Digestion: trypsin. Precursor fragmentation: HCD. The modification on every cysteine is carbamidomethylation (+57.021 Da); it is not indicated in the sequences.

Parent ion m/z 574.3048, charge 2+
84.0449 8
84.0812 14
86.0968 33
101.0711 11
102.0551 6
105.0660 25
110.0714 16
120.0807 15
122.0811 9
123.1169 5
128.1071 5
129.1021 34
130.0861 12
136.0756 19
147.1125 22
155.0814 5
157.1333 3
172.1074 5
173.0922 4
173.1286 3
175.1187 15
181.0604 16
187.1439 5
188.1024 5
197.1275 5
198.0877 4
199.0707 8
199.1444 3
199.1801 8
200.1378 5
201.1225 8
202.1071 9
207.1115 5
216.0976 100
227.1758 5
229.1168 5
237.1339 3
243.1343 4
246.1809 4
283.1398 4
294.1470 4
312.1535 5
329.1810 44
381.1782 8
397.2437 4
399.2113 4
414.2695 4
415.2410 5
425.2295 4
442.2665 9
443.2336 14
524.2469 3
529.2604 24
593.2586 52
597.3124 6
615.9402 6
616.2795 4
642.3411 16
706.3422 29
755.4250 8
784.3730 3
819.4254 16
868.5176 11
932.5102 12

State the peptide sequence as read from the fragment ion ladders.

A precursor at m/z 574.3048 with charge 2+ means a neutral mass of 1146.595 Da.

Reading from the C-terminal end, the y series starts at water plus a proton (19.018):
y1 147.1125: +128.0947 = K
y2 294.1470: +147.0345 = M(+15.99)
y3 381.1782: +87.0312 = S
y5 593.2586: +212.0804 = a gap consistent with D + P
y6 706.3422: +113.0836 = L/I
y7 819.4254: +113.0832 = L/I
y8 932.5102: +113.0848 = L/I
From: last y ion; to: whole peptide (MH+); difference: 215.09 = a gap consistent with N + T, or Q + S

b series read N-terminus first; origin at a proton (1.007):
b2 216.0976: +215.0903 = a gap consistent with N + T, or Q + S
b3 329.1810: +113.0834 = L/I
b4 442.2665: +113.0855 = L/I

The steps fix <gap 215.0903>LLL<gap 212.0804>SM[Oxidation]K, where a mass stands for residues that they leave open. Leu and Ile weigh the same, so both are written L.

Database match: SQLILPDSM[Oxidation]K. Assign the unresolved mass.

Gap 215.0903 -> SQ (215.091)
Gap 212.0804 -> PD (212.080)
Whole peptide: calculated 1146.595 Da, measured 1146.595.

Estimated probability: 99%
Peak identities: 84.0449 [imm Q-NH3]; 84.0812 [imm K-NH3]; 86.0968 [imm L/I]; 101.0711 [imm Q]; 129.1021 [y1-H2O+]; 130.0861 [y1-NH3+]; 147.1125 [y1+]; 188.1024 [a2+]; 198.0877 [b2-H2O+]; 199.0707 [b2-NH3+]; 199.1801 [LI-CO internal]; 216.0976 [b2+]; 227.1758 [LI internal]; 294.1470 [y2+]; 312.1535 [b3-NH3+]; 329.1810 [b3+]; 381.1782 [y3+]; 414.2695 [a4+]; 442.2665 [b4+]; 529.2604 [y5-CH4SO+]; 593.2586 [y5+]; 642.3411 [y6-CH4SO+]; 706.3422 [y6+]; 755.4250 [y7-CH4SO+]; 819.4254 [y7+]; 868.5176 [y8-CH4SO+]; 932.5102 [y8+]